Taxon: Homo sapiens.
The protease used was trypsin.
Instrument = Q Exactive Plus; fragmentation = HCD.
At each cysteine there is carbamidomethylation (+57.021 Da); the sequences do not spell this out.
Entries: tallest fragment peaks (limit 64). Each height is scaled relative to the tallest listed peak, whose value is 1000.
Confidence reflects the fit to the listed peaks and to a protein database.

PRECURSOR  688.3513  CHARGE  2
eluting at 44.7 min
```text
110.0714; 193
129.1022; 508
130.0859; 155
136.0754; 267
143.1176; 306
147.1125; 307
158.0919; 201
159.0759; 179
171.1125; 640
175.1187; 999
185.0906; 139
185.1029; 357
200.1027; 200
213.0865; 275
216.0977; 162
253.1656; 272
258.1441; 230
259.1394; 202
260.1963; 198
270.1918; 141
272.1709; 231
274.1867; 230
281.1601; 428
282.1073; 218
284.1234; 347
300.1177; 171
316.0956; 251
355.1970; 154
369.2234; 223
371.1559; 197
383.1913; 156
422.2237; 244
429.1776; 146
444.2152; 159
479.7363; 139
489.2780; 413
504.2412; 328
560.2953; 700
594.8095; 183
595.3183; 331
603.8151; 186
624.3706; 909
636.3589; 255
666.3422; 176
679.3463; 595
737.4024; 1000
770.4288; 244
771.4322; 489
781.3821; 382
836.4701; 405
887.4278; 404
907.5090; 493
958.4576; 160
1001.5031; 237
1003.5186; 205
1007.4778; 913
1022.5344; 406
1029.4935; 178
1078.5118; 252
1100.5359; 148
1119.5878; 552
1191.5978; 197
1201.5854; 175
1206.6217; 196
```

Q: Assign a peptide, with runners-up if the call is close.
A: (fo)-RLAPEYEAAATR (very likely)

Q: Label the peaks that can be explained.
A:
  136.08 immonium Y
  158.09 y1-NH3
  175.12 y1
  185.10 b1
  259.14 y2-NH3
  270.19 a2
  281.16 b2-NH3
  369.22 b3
  444.22 b7²⁺
  479.74 b8²⁺
  489.28 y5
  504.24 y9²⁺
  595.32 b5
  679.35 precursor-H2O²⁺
  781.38 y7
  887.43 b7
  958.46 b8
  1001.50 a9
  1007.48 y9
  1029.49 b9
  1078.51 y10
  1100.54 b10
  1191.60 y11
  1201.59 b11

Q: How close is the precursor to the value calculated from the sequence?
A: Taking 688.3519 as the calculated m/z, the error equals -0.8 ppm.

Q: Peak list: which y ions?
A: y1, y5, y7, y9, y10 and y11.

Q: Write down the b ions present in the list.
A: b1, b3, b5, b7, b8, b9, b10 and b11.

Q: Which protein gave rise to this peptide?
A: Protein disulfide-isomerase A3 (PDIA3, P30101), residues 62 to 73.